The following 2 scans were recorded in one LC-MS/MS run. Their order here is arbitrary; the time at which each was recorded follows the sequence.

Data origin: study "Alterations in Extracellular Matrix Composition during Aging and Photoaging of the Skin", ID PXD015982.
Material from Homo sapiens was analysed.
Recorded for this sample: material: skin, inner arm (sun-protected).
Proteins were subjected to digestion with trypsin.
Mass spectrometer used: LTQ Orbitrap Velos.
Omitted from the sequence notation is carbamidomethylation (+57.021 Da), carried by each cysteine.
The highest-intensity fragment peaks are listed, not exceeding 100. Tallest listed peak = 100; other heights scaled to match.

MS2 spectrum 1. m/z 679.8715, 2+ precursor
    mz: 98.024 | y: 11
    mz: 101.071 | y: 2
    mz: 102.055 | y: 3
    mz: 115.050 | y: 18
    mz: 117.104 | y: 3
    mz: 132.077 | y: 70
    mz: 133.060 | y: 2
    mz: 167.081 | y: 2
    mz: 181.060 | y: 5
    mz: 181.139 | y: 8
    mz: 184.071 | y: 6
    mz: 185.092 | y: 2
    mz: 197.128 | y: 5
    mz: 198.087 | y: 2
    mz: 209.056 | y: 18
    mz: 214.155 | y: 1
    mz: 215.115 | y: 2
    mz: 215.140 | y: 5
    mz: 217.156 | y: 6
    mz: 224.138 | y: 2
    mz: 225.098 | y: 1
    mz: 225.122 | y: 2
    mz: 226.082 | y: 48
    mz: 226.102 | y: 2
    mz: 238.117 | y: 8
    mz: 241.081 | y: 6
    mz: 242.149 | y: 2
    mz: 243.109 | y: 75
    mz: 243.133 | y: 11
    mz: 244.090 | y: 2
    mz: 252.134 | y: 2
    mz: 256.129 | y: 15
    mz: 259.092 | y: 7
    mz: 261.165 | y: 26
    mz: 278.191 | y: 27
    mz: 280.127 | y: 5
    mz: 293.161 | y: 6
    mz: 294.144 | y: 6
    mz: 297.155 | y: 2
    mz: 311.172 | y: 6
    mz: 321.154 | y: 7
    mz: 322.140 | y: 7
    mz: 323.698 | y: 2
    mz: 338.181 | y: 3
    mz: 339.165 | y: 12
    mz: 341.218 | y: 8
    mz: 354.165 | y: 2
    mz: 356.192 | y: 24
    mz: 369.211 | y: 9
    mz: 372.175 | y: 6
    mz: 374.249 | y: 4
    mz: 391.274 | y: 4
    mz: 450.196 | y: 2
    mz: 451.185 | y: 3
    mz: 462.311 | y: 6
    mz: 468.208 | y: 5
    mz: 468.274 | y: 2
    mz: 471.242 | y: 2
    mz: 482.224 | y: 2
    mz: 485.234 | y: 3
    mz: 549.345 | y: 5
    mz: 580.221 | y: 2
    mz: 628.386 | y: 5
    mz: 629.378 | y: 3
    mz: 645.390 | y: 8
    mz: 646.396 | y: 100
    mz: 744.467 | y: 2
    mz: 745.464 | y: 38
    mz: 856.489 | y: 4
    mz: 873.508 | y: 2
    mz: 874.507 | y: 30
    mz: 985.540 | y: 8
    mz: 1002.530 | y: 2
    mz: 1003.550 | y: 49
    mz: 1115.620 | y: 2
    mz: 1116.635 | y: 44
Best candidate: NQLEEVPSALPR(+6.02) (prob. 99%)
Labelled peaks: {"101.071": "immonium Q", "102.055": "immonium E", "167.081": "int PS-H2O", "181.139": "y1", "185.092": "int PS", "197.128": "int VP", "214.155": "int QL-CO", "215.115": "a2", "215.140": "int LE-CO", "225.098": "b2-H2O", "225.122": "int LE-H2O", "226.082": "b2-NH3", "238.117": "int PSA-H2O", "241.081": "int EE-H2O", "242.149": "int QL", "243.109": "b2", "243.133": "int LE", "256.129": "int PSA", "259.092": "int EE", "261.165": "y2-NH3", "278.191": "y2", "323.698": "y6++", "338.181": "b3-H2O", "339.165": "b3-NH3", "354.165": "int LEE-H2O", "356.192": "b3", "369.211": "int PSAL", "372.175": "int LEE", "374.249": "y3-NH3", "391.274": "y3", "462.311": "y4", "468.208": "b4-NH3", "471.242": "int LEEV", "485.234": "b4", "549.345": "y5", "628.386": "y6-H2O", "646.396": "y6", "745.464": "y7", "856.489": "y8-H2O", "874.507": "y8", "985.540": "y9-H2O", "1003.550": "y9", "1116.635": "y10"}
tR = 44.0 min

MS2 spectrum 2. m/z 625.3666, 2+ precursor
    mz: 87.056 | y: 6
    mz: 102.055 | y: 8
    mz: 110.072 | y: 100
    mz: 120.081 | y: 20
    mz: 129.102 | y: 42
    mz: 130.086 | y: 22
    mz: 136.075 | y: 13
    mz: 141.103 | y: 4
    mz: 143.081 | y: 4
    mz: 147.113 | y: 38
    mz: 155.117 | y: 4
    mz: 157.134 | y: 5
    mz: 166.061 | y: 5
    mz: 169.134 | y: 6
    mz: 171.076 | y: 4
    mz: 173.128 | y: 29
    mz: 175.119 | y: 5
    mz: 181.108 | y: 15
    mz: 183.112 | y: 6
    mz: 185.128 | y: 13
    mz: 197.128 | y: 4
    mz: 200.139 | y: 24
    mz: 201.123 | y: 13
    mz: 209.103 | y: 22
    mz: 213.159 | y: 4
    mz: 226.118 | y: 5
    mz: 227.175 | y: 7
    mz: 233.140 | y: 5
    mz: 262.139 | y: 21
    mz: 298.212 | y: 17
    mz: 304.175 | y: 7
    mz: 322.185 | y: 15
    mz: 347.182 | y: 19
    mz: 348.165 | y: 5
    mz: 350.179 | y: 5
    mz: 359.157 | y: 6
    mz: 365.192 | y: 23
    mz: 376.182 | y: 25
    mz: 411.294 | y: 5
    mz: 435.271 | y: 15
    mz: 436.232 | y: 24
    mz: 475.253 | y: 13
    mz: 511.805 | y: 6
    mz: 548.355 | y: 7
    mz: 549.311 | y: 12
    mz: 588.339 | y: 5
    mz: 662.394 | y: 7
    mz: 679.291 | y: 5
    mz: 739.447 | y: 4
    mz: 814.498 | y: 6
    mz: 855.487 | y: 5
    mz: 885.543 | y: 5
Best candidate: NLHALILVNN(+0.98)K (prob. 99%)
Labelled peaks: {"87.056": "a1", "110.072": "immonium H", "129.102": "y1-H2O", "130.086": "y1-NH3", "147.113": "y1", "157.134": "int AL-CO", "181.108": "int HA-CO", "185.128": "int AL", "200.139": "a2", "209.103": "int HA", "213.159": "int LV", "227.175": "int LI", "262.139": "y2", "298.212": "int ALI", "322.185": "int LHA", "347.182": "b3-H2O", "348.165": "b3-NH3", "359.157": "y3-NH3", "365.192": "b3", "376.182": "y3", "411.294": "int ALIL", "435.271": "int LHAL", "436.232": "b4", "475.253": "y4", "511.805": "y9++", "549.311": "b5", "588.339": "y5", "662.394": "b6", "814.498": "y7", "885.543": "y8"}
tR = 41.9 min